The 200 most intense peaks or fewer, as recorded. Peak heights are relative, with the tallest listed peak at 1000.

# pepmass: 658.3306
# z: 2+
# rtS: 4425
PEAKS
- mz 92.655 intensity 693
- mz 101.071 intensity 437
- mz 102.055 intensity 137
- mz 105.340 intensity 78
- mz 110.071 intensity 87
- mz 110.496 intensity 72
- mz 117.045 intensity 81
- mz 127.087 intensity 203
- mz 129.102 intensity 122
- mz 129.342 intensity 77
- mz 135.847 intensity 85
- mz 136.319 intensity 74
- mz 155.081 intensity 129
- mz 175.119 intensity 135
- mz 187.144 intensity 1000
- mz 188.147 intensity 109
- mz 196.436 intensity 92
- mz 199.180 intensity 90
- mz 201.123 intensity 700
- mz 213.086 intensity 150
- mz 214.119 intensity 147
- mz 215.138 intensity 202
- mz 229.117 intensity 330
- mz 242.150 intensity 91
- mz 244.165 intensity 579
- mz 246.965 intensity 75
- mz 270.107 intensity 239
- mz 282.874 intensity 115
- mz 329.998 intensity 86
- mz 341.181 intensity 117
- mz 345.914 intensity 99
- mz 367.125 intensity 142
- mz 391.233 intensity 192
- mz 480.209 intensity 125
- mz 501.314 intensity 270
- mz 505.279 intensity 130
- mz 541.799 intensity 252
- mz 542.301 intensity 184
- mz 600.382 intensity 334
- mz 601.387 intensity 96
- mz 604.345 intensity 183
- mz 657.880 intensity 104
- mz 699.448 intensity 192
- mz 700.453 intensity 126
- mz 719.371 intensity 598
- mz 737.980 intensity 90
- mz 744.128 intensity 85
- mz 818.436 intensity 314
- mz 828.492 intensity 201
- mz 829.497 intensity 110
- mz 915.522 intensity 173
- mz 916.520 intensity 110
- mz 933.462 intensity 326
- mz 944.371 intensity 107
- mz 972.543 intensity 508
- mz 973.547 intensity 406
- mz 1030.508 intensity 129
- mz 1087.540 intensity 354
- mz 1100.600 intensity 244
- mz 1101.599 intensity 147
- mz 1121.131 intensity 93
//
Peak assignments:
- 244.165: y_2 +PK
- 391.233: y_3 +F
- 505.279: y_4 +N
- 604.345: y_5 +V
- 719.371: y_6 +D
- 818.436: y_7 +V
- 933.462: y_8 +D
- 1030.508: y_9 +P
- 1087.540: y_10 +G
- 229.117: b_2 +VE
- 129.102: y_1-H2O
- 480.209: b_5-H2O
- 201.123: a_2
- 270.107: int GPD
- 102.055: imm E
Shortlist:
  VEGPDVDVNFPK (almost certain)
PTMs: none
Chemical formula: C59H90N14O20
Mass error: +0.8 ppm
Share of listed intensity explained: 34%
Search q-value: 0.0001
Organism: Sparus aurata
Order not shown by the fragments: V1-E2, P11-K12
Likely co-fragmented peptide: TLQGSEVVNVLR (2+), giving y_1 175.119, b_2 215.138, y_4 501.314, y_5 600.382, y_6 699.448, y_7 828.492, y_8 915.522, y_9 972.543, y_10 1100.600

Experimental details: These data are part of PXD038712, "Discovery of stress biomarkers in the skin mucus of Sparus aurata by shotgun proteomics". Species sampled: Sparus aurata. Sample conditions: material: skin mucus; treatment: hypoxia. Protease: trypsin. Mass spectrometer used: Q Exactive.